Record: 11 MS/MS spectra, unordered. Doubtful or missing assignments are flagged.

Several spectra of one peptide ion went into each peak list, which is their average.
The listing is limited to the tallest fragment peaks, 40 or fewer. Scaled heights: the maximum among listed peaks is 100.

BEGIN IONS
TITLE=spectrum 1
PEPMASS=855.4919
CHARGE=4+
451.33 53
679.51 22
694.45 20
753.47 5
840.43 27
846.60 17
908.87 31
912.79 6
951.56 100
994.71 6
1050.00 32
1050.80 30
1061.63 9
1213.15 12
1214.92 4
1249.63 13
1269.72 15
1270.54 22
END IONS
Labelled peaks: y1 at 451.33 | y3 at 679.51 | y6 at 994.71 | b14 2+ at 1050.00 | b18 2+ at 1213.15 | y9 at 1249.63 | b19 2+ at 1269.72
Likeliest peptide: (itraq8)-VETGMIK(itraq8)PGMVVTFAPTGLTTEVK(itraq8)
Confidence: fairly high
Mods: an iTRAQ 8-plex tag on the N-terminus, an iTRAQ 8-plex tag on K7 and an iTRAQ 8-plex tag on K24; Molecular formula: C133[13C]21H260N35[15N]3O43S2

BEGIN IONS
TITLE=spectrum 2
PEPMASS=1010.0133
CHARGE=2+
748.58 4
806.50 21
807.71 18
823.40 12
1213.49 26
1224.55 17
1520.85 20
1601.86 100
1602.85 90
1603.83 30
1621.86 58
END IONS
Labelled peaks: b5 at 806.50 | y13 at 1213.49 | b12 at 1520.85 | b13-H2O at 1601.86 | b13-H2O iso1 at 1602.85
Likeliest peptide: (itraq8)-GMDVVDMGNPLSVPVGGA
Confidence: low

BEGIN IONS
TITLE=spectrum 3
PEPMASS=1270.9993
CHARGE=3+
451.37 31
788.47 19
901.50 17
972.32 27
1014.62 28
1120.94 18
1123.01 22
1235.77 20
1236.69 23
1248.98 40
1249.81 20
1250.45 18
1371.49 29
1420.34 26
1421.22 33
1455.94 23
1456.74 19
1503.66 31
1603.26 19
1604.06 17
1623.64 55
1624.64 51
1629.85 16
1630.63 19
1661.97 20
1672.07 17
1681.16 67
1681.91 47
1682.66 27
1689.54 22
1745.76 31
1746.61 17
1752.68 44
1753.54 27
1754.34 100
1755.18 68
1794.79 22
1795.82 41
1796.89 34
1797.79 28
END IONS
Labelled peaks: y1 at 451.37 | b5-H2O at 788.47 | y5 at 901.50 | y6 at 972.32 | y21 2+ at 1235.77 | b24 2+ at 1420.34 | b25 2+ at 1455.94 | y25 2+ at 1503.66 | y27 2+ at 1603.26 | b28 2+ at 1623.64 | a12 or y28-H2O 2+ at 1629.85 | b29-H2O 2+ at 1672.07 | b29 2+ at 1681.16 | y29 2+ at 1689.54
Likeliest peptide: (itraq8)-ETATVMQEFTQSGGVRPFGVSLLVAGYDDK(itraq8)
Confidence: fairly high
Mods: an iTRAQ 8-plex tag on the N-terminus and an iTRAQ 8-plex tag on K30; Molecular formula: C155[13C]14H268N42[15N]2O53S

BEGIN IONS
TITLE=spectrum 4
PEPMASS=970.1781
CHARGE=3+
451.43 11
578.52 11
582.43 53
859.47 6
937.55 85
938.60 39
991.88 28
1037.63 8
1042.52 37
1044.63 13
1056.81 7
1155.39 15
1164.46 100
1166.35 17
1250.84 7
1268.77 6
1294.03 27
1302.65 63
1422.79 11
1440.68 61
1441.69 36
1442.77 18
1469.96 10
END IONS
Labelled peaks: y1 at 451.43 | b3 at 578.52 | y2 at 582.43 | b6 at 937.55 | b6 iso1 at 938.60 | b12 2+ at 991.88 | y6 at 1042.52 | b15-H2O 2+ at 1155.39 | b15 2+ at 1164.46 | y14 2+ at 1166.35 | y9-H2O at 1422.79 | y9 at 1440.68 | y9 iso1 at 1441.69
Likeliest peptide: (itraq8)-SSVLMDVK(itraq8)PWDDETDMK(itraq8)
Confidence: fairly high
Mods: an iTRAQ 8-plex tag on the N-terminus, an iTRAQ 8-plex tag on K8 and an iTRAQ 8-plex tag on K17; Molecular formula: C106[13C]21H206N29[15N]3O40S2; Protein's organism: Arabidopsis thaliana

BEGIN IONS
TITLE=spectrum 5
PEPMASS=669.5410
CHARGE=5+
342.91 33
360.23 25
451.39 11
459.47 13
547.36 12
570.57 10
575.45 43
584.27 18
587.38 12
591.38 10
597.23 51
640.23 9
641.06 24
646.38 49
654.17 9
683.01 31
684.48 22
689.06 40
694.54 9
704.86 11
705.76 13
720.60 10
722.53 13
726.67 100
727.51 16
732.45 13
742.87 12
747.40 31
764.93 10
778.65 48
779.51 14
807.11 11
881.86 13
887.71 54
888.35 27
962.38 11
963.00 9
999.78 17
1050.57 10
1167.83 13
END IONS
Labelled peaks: y7 2+ at 342.91 | y3 at 360.23 | y4 at 459.47 | b2 at 547.36 | y6 at 587.38 | y19 3+ at 597.23 | y20 3+ at 646.38 | y7 at 684.48 | y21 3+ at 689.06 | b3 at 694.54 | y22 3+ at 726.67 | b11 2+ at 778.65 | b16-H2O 2+ at 962.38 | b17 2+ at 999.78 | b7-H2O at 1050.57 | b8 at 1167.83
Likeliest peptide: (itraq8)-EIFGDDSVLQFGGGTLGHPWGNAPGAVANR
Confidence: fairly high
Mods: an iTRAQ 8-plex tag on the N-terminus; Molecular formula: C142[13C]7H223N42[15N]O45; Protein's organism: Arabidopsis thaliana

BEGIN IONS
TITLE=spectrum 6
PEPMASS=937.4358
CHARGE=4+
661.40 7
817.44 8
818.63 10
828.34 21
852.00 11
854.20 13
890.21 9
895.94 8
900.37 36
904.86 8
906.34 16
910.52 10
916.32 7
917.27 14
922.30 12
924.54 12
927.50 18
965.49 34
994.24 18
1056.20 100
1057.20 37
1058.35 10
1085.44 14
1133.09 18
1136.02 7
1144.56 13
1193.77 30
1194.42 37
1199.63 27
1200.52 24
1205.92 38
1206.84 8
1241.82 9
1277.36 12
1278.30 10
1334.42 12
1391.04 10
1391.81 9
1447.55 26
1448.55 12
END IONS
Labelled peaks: b4 at 661.40 | y8 at 854.20 | y11 at 1194.42 | b20 2+ at 1241.82 | b21 2+ at 1277.36 | b22 2+ at 1334.42 | b23 2+ at 1391.04 | b24 2+ at 1447.55
Likeliest peptide: (itraq8)-GADIPTYVM(ox)GVNEQDYGHDVANIISNASC(cam)TTN
Confidence: low

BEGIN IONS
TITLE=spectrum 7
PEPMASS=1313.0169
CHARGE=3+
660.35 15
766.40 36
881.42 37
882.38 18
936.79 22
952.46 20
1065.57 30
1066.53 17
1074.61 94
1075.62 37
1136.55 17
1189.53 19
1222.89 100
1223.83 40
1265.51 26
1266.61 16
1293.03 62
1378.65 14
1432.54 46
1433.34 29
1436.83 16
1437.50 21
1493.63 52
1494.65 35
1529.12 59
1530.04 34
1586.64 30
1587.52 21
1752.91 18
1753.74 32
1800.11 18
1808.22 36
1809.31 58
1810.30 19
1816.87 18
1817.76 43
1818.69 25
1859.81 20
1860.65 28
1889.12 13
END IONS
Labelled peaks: y5 at 660.35 | b4 at 766.40 | b5 at 881.42 | b5 iso1 at 882.38 | y13 2+ at 936.79 | b6 at 952.46 | b7 or y15 2+ at 1065.57 | y9 at 1074.61 | y9 iso1 at 1075.62 | b8 at 1136.55 | y10 at 1189.53 | y18 2+ at 1222.89 | b9 at 1265.51 | b9 iso1 at 1266.61 | b10 at 1378.65 | b20 2+ at 1432.54 | y22 2+ at 1436.83 | y23 2+ or b11 at 1493.63 | y24 2+ at 1529.12 | y25 2+ at 1586.64 | y28 2+ at 1752.91 | b27-NH3 2+ or b27-H2O 2+ at 1816.87
Likeliest peptide: (itraq8)-QAFDDAIAELDSLNEESYK(itraq8)DSTLIMQLLR
Confidence: high
Mods: an iTRAQ 8-plex tag on the N-terminus and an iTRAQ 8-plex tag on K19; Molecular formula: C158[13C]14H278N42[15N]2O58S; Protein's organism: Arabidopsis thaliana

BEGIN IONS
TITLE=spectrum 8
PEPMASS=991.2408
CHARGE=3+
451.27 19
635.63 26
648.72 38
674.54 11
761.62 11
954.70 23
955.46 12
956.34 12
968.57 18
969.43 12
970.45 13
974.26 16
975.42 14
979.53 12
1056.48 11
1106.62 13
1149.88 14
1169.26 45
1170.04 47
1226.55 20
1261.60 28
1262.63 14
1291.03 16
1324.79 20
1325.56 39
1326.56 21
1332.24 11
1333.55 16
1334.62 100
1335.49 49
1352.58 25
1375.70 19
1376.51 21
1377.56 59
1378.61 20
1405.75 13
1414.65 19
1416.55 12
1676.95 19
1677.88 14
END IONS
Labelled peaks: y1 at 451.27 | y3 at 635.63 | y6 2+ at 648.72 | b4 at 674.54 | b5 at 761.62 | y14 2+ at 1056.48 | y15 2+ at 1106.62 | y16 2+ at 1149.88 | b17 2+ at 1169.26 | b19 2+ at 1261.60 | b14 at 1676.95 | b14 iso1 at 1677.88
Likeliest peptide: (itraq8)-AQGLSVGSSLVEEDK(itraq8)LDLAK(itraq8)
Confidence: fairly high
Mods: an iTRAQ 8-plex tag on the N-terminus, an iTRAQ 8-plex tag on K15 and an iTRAQ 8-plex tag on K20; Molecular formula: C109[13C]21H223N32[15N]3O42; Protein's organism: Arabidopsis thaliana

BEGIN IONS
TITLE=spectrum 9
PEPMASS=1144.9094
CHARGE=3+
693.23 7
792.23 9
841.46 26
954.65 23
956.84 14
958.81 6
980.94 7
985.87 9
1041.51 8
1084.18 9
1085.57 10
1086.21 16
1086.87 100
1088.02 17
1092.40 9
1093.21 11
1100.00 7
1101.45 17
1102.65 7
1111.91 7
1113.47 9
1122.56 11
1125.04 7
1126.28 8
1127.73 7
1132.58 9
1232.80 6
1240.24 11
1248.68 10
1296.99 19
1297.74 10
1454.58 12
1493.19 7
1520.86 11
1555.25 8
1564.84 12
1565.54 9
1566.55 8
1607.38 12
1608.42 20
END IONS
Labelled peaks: b14 2+ at 792.23 | y4 at 841.46 | y5 at 954.65 | b17 2+ at 956.84 | b18 2+ at 985.87 | b20-H2O 2+ at 1084.18 | b20 2+ at 1093.21 | y6 at 1101.45 | y6 iso1 at 1102.65 | b22 2+ at 1240.24 | y7 at 1248.68 | b23 2+ at 1296.99 | b12 at 1454.58 | y10 at 1520.86 | b14-H2O at 1564.84
Likeliest peptide: (itraq8)-HTGPGILSMANAGANTN(deam)GSQFFIC(cam)TEK(itraq8)
Confidence: medium
Competing matches: (itraq8)-HTGPGILSMAN(deam)AGANTNGSQFFIC(cam)TEK(itraq8) (very low); (itraq8)-HTGPGILSMANAGAN(deam)TNGSQFFIC(cam)TEK(itraq8) (very low)
The peaks do not settle the modification site.
Protein's organism: Arabidopsis thaliana

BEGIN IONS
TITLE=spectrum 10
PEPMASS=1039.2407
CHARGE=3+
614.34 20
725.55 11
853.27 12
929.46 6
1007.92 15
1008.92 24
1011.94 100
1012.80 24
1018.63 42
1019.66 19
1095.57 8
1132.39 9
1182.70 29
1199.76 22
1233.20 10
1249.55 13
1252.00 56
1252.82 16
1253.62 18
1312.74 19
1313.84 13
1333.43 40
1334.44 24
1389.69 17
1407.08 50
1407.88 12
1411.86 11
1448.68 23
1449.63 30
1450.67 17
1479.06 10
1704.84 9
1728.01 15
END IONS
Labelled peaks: y2 at 614.34 | y5 at 1018.63 | y5 iso1 at 1019.66 | y17 2+ at 1199.76 | y18 2+ at 1249.55 | b20 2+ at 1252.00 | b11 at 1312.74 | b11 iso1 at 1313.84 | b21 2+ at 1333.43 | y8 at 1389.69 | b12 at 1411.86 | y10 at 1704.84
Likeliest peptide: (itraq8)-GGSLVPLVGIDVWEHAYYLQYK(itraq8)
Confidence: fairly high
Mods: an iTRAQ 8-plex tag on the N-terminus and an iTRAQ 8-plex tag on K22; Molecular formula: C134[13C]14H223N33[15N]2O38; Protein's organism: Arabidopsis thaliana

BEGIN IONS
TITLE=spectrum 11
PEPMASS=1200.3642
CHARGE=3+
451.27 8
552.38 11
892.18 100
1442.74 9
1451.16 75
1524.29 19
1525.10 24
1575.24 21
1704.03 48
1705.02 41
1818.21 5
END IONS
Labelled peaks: y1 at 451.27 | y2 at 552.38 | b14 2+ at 892.18 | b11 at 1442.74 | b25 2+ at 1451.16 | b26 2+ at 1524.29 | b27 2+ at 1575.24 | y13 at 1704.03 | y13 iso1 at 1705.02
Likeliest peptide: (itraq8)-IHSENTGNTAILNLLPLLQGNVGLIFTK(itraq8)
Confidence: low

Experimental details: The sample was obtained from Arabidopsis thaliana. Tandem mass spectra were obtained by CID. Fragment m/z values are accurate only to about 0.5.